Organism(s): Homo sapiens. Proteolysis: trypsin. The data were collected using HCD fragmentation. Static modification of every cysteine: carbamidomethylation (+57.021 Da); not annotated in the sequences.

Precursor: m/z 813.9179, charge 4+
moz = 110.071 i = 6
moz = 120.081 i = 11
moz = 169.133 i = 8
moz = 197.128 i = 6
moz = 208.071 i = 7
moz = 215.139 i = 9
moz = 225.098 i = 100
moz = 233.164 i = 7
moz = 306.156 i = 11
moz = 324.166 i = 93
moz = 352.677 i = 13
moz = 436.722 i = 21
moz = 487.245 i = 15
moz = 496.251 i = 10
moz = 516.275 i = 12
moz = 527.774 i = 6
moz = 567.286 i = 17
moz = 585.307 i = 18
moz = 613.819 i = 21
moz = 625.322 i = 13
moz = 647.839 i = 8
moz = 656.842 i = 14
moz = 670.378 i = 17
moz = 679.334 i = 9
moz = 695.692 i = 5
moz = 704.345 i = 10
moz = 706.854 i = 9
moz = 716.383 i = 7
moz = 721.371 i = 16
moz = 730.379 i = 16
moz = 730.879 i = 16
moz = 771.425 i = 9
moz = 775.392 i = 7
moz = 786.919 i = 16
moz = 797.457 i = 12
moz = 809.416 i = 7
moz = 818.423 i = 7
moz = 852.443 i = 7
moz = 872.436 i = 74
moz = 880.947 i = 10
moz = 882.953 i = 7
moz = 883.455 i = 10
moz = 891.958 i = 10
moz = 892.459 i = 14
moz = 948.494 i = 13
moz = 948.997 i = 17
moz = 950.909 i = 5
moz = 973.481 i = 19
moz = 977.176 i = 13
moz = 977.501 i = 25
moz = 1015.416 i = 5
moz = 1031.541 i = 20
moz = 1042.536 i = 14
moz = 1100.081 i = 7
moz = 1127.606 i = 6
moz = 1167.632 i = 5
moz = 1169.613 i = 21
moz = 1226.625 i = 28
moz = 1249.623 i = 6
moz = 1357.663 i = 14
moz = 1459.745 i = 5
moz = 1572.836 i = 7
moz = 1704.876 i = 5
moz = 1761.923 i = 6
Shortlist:
- SHVPIFHGRIFQESFIMGPVTPAHAGTYR	almost certain, 99%
Error: -0.8 ppm | Bonds covered: 15 of 28 | Measured neutral mass: 3251.642 Da
Peaks accounted for:
y4	496.251
y5	567.286
y6	704.345
y6^2	352.677
y7	775.392
y8	872.436
y8^2	436.722
y9	973.481
y9^2	487.245
y11	1169.613
y11^2	585.307
y12	1226.625
y12^2	613.819
y13	1357.663
y13^2	679.334
y15^2	809.416
y26^3	977.176
b2	225.098
b3	324.166
b7	818.423
b9	1031.541
b9^2	516.275
b15^2	891.958
b16^2	948.494
b18^2	1042.536
y10-H2O^2	527.774
b3-H2O	306.156
b10-NH3	1127.606
b15-H2O^2	882.953
b15-NH3^2	883.455
int. VP-CO	169.133
int. VP	197.128
Imm-H	110.071
Imm-F	120.081
b15^2 M+1	892.459
b16^2 M+1	948.997